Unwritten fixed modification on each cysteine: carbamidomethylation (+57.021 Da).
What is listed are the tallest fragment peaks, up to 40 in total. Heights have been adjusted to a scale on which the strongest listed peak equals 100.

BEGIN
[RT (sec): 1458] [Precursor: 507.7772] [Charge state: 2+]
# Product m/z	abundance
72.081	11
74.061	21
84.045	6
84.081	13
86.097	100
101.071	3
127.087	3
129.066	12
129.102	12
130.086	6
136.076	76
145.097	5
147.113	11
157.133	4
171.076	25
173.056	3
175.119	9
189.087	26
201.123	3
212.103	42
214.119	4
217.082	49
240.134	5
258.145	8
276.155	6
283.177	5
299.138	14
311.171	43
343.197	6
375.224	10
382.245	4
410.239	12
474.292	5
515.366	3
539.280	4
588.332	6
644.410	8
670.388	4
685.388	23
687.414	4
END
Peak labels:
147.113 y1 +K
276.155 y2 +E
375.224 y3 +V
474.292 y4 +V
588.332 y5 +N
685.388 y6 +P
343.197 y6(2+)
217.082 b2 +TD
129.102 y1-18
130.086 y1-17
258.145 y2-18
74.061 a1
189.087 a2
212.103 int PN
214.119 int NV
311.171 int PNV
410.239 int PNVV
539.280 int PNVVE
72.081 immonium V
84.045 immonium E-18
84.081 immonium K-17
86.097 immonium L/I
Possible peptides:
1. TDLPNVVEK [confident, 99%]
Modified residues: none
Formula: C44H75N11O16
Calculated mass: 1013.5393 Da
Error: +0.5 ppm
Share of listed intensity explained: 69%
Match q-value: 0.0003
Precursor neutral mass: 1013.540 Da

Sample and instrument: The sample was digested using trypsin. Note that fragmentation was by HCD.